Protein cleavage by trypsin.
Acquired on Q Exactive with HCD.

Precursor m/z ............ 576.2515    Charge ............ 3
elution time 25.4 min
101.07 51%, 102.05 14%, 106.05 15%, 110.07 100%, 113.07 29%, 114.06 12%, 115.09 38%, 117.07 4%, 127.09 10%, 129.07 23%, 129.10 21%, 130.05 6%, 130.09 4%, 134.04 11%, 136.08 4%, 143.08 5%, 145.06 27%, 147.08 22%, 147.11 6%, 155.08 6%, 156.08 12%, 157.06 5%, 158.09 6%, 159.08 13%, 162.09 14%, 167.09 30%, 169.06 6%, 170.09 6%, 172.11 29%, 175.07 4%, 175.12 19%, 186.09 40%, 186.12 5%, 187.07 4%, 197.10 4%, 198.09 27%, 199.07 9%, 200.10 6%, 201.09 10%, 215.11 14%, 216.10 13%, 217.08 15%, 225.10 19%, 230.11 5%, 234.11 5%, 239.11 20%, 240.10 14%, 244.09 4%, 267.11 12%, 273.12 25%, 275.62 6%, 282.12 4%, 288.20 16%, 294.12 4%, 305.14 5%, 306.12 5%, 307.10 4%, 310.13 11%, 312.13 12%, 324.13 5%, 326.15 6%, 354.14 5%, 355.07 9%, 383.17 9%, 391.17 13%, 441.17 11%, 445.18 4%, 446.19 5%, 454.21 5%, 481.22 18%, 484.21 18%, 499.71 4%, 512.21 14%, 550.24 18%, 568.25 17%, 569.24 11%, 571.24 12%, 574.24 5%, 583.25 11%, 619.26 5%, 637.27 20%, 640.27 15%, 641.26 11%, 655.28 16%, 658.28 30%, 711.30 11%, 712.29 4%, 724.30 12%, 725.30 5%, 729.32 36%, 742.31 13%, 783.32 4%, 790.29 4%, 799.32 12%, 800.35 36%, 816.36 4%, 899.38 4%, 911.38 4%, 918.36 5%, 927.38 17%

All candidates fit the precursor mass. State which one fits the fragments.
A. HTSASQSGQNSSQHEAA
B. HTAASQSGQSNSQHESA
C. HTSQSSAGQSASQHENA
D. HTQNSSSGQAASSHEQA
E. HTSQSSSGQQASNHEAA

Answer: D
Ion matches (b and y): 5 for A, 4 for B, 5 for C, 13 for D and 5 for E.

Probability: 0.99
Fragment ions: y_4 484.21, y_5 571.24, y_6 658.28, y_7 729.32, y_8 800.35, b_2 239.11, b_4 481.22, b_5 568.25, b_6 655.28, b_7 742.31, b_8 799.32, b_9 927.38, b_10²⁺ 499.71, y_2-H2O 200.10, y_2-NH3 201.09, y_6-H2O 640.27, y_6-NH3 641.26, y_7-H2O 711.30, y_7-NH3 712.29, y_8-NH3 783.32, y_9-NH3 911.38, b_5-H2O 550.24, b_5-H2O²⁺ 275.62, b_6-H2O 637.27, b_7-H2O 724.30, b_7-NH3 725.30, b_8-H2O²⁺ 391.17, internal-AAS 230.11, internal-SGQ 273.12, internal-SSH-H2O 294.12, internal-SSH 312.13, internal-SHE 354.14, internal-SSHE 441.17, imm Q 101.07, imm E 102.05, imm H 110.07